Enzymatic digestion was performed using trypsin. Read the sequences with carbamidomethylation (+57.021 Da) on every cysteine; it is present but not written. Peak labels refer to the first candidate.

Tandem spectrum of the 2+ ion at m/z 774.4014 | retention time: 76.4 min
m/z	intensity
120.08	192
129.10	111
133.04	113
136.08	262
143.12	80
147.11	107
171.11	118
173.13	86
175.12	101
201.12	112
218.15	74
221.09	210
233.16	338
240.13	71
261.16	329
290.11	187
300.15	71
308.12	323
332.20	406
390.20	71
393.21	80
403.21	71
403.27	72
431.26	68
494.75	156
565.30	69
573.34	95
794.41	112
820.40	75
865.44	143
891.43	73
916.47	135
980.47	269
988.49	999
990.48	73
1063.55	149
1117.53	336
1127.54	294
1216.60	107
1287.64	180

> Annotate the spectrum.
y9+ (988.49); b3+ (332.20); a2+ (233.16); y10+ (1117.53); b2+ (261.16); imm. F (120.08); y12+ (1287.64); y9++ (494.75); int(AV) (171.11); imm. C(cam) (133.04); int(SL) (201.12); y11+ (1216.60); y1+ (175.12); y5+ (573.34); int(SL-CO) (173.13); int(AV-CO) (143.12); y7+ (820.40); y8+ (891.43); int(AVE) (300.15); b4+ (431.26)

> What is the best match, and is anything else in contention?
FIAVEPASCPSLTR [confident, 99%]

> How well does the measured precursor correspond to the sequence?
The expected m/z is 774.3980, making the error +4.4 ppm.

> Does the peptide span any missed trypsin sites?
There are none.

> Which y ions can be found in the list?
y1, y5, y7, y8, y9, y10, y11 and y12.